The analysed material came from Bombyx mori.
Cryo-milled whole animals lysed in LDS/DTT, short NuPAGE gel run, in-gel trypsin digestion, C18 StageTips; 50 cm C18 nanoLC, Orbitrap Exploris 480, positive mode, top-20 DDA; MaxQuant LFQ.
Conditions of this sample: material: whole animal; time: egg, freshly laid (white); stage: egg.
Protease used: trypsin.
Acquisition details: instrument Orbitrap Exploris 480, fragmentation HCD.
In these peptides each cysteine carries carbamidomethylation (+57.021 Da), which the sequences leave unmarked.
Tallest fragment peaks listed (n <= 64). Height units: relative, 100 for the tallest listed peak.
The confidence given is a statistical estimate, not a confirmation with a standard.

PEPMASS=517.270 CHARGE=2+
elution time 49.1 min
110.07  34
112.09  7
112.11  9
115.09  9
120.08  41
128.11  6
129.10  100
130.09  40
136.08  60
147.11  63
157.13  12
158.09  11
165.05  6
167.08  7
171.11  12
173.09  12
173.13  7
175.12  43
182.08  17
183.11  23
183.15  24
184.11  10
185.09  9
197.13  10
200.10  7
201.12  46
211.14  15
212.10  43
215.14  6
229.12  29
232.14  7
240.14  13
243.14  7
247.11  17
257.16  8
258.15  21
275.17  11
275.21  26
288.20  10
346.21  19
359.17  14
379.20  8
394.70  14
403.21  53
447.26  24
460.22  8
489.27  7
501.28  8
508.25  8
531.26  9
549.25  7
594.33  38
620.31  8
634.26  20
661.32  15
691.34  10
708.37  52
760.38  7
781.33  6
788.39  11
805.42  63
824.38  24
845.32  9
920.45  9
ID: IDPNFTAQK
P(correct): 99%
PTMs: none
Molecular formula: C46H72N12O15
Backbone bonds with an ion: 8 of 8
Organism: Bombyx mori
Neutral mass: 1032.525 Da
Residues the ladder does not order: none
Identified fragments: y1 147.11; y2 275.17; y3 346.21; y4 447.26; y5 594.33; y6 708.37; y7 805.42; y7++ 403.21; y8 920.45; b2 229.12; y1-H2O 129.10; y1-NH3 130.09; y2-H2O 257.16; y2-NH3 258.15; y6-NH3 691.34; y7-NH3++ 394.70; a2 201.12; int TA 173.09; int PN-CO 184.11; int AQ 200.10; int PN 212.10; int PNF 359.17; int PNFT 460.22; int PNFTA 531.26; Imm-F 120.08